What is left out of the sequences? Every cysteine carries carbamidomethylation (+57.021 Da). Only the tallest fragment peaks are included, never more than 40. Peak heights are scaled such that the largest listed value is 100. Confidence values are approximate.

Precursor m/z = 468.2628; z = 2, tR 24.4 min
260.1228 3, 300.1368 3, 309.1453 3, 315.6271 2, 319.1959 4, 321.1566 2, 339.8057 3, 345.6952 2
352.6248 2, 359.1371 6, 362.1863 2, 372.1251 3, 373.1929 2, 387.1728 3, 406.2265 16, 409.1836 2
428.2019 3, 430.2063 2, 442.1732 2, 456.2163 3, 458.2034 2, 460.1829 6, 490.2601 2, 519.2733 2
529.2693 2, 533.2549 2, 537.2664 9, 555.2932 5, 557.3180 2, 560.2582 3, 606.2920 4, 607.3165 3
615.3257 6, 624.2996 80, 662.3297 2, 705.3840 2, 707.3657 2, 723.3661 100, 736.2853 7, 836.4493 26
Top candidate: VLVSMSATK, probability 0.99
Modified residues: none
Formula: C40H74N10O13S
Theoretical neutral mass: 934.5158 Da
Backbone bonds with an ion: 6 of 8
Protein's organism: Caulobacter vibrioides
Measured neutral mass: 934.511 Da
Order not fixed by the main ion series: A7-K9
Ions assigned: y_7 at 723.3661, y_6 at 624.2996, y_8 at 836.4493, y_4 at 406.2265, y_5 at 537.2664, y_3 at 319.1959, y_6-18 at 606.2920, internal SAT at 260.1228, y_7^2 at 362.1863

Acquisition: Sample from Caulobacter vibrioides NA1000. Conditions of this sample: strain: NA1000; medium: PYE. Protease: trypsin. The spectra were recorded on timsTOF Pro.